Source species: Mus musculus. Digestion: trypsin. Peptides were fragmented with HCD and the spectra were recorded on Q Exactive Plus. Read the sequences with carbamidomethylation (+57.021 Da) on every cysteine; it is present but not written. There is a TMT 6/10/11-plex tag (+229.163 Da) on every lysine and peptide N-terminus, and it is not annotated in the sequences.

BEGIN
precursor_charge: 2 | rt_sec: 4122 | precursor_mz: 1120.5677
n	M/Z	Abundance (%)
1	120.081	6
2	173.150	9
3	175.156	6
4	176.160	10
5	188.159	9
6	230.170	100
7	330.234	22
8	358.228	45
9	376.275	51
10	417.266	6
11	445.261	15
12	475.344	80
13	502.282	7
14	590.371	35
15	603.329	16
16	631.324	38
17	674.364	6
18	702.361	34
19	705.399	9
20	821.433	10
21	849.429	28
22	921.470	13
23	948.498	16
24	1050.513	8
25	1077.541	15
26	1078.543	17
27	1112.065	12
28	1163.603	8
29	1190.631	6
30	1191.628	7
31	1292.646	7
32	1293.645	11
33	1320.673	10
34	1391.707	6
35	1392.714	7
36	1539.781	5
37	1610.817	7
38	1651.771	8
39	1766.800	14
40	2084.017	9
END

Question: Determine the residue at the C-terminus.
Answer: The residue is lysine (K).

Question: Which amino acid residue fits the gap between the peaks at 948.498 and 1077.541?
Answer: It works out to 129.043, which fits glutamate (E) (residue mass 129.043).

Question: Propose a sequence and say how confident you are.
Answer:
* QSGEAFVELESEDDVK	near certain

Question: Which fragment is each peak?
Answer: imm. F at 120.081 | intact tag at 230.170 | a1 at 330.234 | b1 at 358.228 | y1 at 376.275 | a2 at 417.266 | b2 at 445.261 | y2 at 475.344 | b3 at 502.282 | y3 at 590.371 | a4 at 603.329 | b4 at 631.324 | a5 at 674.364 | b5 at 702.361 | y4 at 705.399 | a6 at 821.433 | b6 at 849.429 | y6 at 921.470 | b7 at 948.498 | y7 at 1050.513 | b8 at 1077.541 | b8 13C at 1078.543 | prec-NH3(2+) at 1112.065 | y8 at 1163.603 | b9 at 1190.631 | b9 13C at 1191.628 | y9 at 1292.646 | y9 13C at 1293.645 | y10 at 1391.707 | y10 13C at 1392.714

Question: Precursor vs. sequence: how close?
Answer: Compared with the calculated m/z (1120.5704), the error amounts to -2.4 ppm.

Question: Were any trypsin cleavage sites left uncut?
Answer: None present.

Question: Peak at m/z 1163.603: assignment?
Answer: Assignment for m/z 1163.603: y8, i.e. the last 8 residues (LESEDDVK), charge 1+.

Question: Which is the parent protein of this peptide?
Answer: Heterogeneous nuclear ribonucleoprotein F (Hnrnpf, Q9Z2X1), residues 53 to 68.